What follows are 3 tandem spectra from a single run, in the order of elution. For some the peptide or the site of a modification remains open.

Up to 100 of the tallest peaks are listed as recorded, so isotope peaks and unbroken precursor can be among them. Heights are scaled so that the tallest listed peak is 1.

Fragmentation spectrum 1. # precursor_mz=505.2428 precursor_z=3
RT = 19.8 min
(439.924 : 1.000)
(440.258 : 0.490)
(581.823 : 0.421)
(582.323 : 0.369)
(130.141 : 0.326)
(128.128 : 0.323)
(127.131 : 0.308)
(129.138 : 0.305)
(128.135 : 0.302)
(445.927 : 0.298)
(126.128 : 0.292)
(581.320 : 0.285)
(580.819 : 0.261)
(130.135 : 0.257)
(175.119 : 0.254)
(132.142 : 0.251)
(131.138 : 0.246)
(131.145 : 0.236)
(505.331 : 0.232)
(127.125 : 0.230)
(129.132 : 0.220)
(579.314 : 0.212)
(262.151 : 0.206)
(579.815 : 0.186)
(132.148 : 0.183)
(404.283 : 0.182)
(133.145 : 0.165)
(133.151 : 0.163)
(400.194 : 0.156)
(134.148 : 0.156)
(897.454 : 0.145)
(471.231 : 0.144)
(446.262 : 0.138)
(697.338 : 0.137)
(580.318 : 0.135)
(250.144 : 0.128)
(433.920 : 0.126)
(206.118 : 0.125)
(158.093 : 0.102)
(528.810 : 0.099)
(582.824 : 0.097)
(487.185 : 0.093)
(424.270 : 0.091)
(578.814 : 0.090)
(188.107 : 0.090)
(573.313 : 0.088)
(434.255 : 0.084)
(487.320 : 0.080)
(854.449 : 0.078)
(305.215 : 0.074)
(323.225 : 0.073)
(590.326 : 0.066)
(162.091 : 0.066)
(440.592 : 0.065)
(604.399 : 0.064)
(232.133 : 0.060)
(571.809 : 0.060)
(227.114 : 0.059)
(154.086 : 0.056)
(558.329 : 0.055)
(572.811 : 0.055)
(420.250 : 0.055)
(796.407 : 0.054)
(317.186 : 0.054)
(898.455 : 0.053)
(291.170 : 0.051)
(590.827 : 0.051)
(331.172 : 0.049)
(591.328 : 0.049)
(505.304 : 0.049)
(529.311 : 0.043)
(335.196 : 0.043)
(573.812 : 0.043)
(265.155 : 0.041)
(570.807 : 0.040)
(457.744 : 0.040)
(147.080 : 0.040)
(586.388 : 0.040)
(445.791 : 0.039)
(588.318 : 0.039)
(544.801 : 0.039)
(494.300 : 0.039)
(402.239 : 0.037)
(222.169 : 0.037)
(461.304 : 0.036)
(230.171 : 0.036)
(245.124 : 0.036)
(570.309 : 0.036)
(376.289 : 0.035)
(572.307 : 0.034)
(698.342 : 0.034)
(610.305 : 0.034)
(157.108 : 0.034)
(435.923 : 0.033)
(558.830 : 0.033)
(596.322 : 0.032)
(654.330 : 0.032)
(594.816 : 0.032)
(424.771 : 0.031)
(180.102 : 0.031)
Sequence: [+304.2071]-VTVSRAS[+79.9663]S[+79.9663]SR
Reliability: 0.85
Also possible: [+304.2071]-VTVSRAS[+79.9663]SS[+79.9663]R (0.10)
The fragments leave the site open.
Peaks accounted for (top candidate):
175.12 y1
262.15 y2
404.28 b1
604.40 b3
424.27 b5++
157.11 y1-H2O
158.09 y1-NH3
245.12 y2-NH3
331.17 y3-H3PO4
487.32 b2-H2O
586.39 b3-H2O
494.30 b7-H3PO4++
376.29 a1
305.22 intact tag
126.13 tag reporter
127.13 tag reporter
127.13 tag reporter
128.13 tag reporter
128.14 tag reporter
129.13 tag reporter
129.14 tag reporter
130.14 tag reporter
130.14 tag reporter
131.14 tag reporter
131.15 tag reporter
132.14 tag reporter
132.15 tag reporter
133.15 tag reporter
133.15 tag reporter
134.15 tag reporter
424.77 b5++ iso1

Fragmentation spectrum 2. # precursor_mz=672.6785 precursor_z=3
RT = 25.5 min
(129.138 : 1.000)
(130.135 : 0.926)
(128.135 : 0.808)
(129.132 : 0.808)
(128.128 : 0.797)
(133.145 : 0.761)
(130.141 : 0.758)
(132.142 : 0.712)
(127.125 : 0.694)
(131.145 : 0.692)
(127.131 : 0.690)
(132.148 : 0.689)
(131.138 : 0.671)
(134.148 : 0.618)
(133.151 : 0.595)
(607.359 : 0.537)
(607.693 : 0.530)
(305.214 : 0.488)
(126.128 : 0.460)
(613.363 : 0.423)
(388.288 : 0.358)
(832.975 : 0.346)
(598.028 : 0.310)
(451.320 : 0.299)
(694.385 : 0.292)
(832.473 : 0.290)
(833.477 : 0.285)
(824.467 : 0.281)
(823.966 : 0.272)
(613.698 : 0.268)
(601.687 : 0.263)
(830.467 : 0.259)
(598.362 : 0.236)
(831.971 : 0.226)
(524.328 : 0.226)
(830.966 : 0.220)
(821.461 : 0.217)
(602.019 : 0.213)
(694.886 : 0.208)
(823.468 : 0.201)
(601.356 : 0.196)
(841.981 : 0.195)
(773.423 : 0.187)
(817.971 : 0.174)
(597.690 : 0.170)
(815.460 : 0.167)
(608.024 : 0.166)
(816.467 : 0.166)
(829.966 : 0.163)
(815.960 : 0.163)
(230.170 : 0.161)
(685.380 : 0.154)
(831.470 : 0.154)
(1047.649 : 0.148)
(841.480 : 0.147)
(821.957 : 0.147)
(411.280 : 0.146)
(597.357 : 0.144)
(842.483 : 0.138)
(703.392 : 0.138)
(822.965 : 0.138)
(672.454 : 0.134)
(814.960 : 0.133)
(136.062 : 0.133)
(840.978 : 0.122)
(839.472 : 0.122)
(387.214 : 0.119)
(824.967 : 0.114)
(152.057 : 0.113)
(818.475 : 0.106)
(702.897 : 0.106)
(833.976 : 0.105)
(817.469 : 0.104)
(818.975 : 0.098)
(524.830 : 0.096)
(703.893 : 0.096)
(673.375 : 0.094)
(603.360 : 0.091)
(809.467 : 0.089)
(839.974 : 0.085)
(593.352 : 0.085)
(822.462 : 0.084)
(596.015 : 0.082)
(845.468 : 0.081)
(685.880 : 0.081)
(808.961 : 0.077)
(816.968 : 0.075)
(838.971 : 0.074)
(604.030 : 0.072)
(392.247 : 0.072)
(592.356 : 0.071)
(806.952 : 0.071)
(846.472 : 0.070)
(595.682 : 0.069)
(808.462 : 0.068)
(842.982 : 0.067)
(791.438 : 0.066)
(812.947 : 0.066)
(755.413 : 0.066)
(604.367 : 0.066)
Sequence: [+304.2071]-SS[+79.9663]RSS[+79.9663]PELTRK[+304.2071]
Reliability: 0.75
Also possible: [+304.2071]-SSRS[+79.9663]S[+79.9663]PELTRK[+304.2071] (0.05); something unlisted (0.20)
The fragments leave the site open.
Peaks accounted for (top candidate):
451.32 y1
411.28 y4++
1047.65 y6
524.33 y6++
392.25 b1
305.21 intact tag
126.13 tag reporter
127.13 tag reporter
127.13 tag reporter
128.13 tag reporter
128.14 tag reporter
129.13 tag reporter
129.14 tag reporter
130.14 tag reporter
130.14 tag reporter
131.14 tag reporter
131.15 tag reporter
132.14 tag reporter
132.15 tag reporter
133.15 tag reporter
133.15 tag reporter
134.15 tag reporter
524.83 y6++ iso1

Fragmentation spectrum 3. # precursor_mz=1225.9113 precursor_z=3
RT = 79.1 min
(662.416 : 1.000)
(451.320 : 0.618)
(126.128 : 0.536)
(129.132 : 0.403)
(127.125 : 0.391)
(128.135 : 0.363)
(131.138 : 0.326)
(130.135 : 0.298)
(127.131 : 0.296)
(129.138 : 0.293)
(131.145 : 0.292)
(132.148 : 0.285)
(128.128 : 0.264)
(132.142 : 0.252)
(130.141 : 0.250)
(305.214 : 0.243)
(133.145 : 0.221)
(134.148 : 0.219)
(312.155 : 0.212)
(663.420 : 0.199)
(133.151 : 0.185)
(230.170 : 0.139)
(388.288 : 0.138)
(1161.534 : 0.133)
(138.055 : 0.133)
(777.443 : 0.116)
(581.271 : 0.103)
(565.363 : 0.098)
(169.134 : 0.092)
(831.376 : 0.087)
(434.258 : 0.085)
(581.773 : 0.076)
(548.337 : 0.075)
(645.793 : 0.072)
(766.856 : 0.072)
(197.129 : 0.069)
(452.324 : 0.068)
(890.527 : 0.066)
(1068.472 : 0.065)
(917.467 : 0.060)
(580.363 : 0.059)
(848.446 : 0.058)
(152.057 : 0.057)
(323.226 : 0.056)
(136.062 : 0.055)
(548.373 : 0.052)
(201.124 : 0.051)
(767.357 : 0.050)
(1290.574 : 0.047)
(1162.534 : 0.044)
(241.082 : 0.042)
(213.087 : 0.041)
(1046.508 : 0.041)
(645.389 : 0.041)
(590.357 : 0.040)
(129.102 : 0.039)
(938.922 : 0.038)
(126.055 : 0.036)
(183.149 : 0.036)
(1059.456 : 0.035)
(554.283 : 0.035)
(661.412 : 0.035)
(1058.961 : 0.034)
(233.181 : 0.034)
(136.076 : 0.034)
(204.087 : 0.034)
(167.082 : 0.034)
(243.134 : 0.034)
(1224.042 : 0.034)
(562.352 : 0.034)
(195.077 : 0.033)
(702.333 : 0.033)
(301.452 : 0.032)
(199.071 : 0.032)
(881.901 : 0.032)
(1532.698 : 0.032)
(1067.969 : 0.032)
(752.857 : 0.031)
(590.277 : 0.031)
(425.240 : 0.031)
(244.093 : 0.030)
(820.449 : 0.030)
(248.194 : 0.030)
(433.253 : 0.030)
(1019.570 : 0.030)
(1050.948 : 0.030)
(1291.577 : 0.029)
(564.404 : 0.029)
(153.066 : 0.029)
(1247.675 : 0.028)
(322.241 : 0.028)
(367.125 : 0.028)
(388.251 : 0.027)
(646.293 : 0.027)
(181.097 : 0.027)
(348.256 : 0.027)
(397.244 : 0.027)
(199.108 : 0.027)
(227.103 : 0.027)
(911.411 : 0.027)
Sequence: [+304.2071]-EREES[+79.9663]EDELEETNGSNPVDIEIDPNK[+304.2071]
Reliability: 0.99
Peaks accounted for:
451.32 y1
565.36 y2
662.42 y3
777.44 y4
890.53 y5
1019.57 y6
1247.68 y8
434.26 b1
590.36 b2
848.45 b4
548.34 y2-NH3
645.39 y3-NH3
917.47 b5-H3PO4
1046.51 b6-H3PO4
1161.53 b7-H3PO4
581.27 b7-H3PO4++
1290.57 b8-H3PO4
645.79 b8-H3PO4++
702.33 b9-H3PO4++
1532.70 b10-H3PO4
766.86 b10-H3PO4++
831.38 b11-H3PO4++
881.90 b12-H3PO4++
938.92 b13-H3PO4++
1067.97 b16-H3PO4++
820.45 a4
169.13 int(PV-CO)
197.13 int(PV)
213.09 int(DP)
243.13 int(EL)
312.16 int(PVD)
425.24 int(PVDI)
554.28 int(PVDIE)
305.21 intact tag
126.13 tag reporter
127.13 tag reporter
127.13 tag reporter
128.13 tag reporter
128.14 tag reporter
129.13 tag reporter
129.14 tag reporter
130.14 tag reporter
130.14 tag reporter
131.14 tag reporter
131.15 tag reporter
132.14 tag reporter
132.15 tag reporter
133.15 tag reporter
133.15 tag reporter
134.15 tag reporter
452.32 y1 iso1
581.77 b7-H3PO4++ iso1
646.29 b8-H3PO4++ iso1
663.42 y3 iso1
767.36 b10-H3PO4++ iso1
1068.47 b16-H3PO4++ iso1
1162.53 b7-H3PO4 iso1
1291.58 b8-H3PO4 iso1

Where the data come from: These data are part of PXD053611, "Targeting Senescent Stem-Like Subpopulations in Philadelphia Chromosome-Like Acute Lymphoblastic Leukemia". Organism of origin: Mus musculus. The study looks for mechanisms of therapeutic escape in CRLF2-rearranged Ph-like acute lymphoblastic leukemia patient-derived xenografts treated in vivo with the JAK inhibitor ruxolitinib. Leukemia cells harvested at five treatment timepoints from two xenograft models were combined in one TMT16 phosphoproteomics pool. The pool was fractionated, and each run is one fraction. Sample conditions: run type: fraction series; material: leukemia cells from xenograft; health: CRLF2-rearranged Ph-like B-cell acute lymphoblastic leukemia; treatment: ruxolitinib in vivo; extract: TiO2 phosphopeptide enrichment; mixed channels: ruxolitinib 0, 3, 7, 28, 56 days in two xenograft models; fraction: 6. Cleaved with trypsin. Instrument: Q Exactive HF (fragmentation by HCD).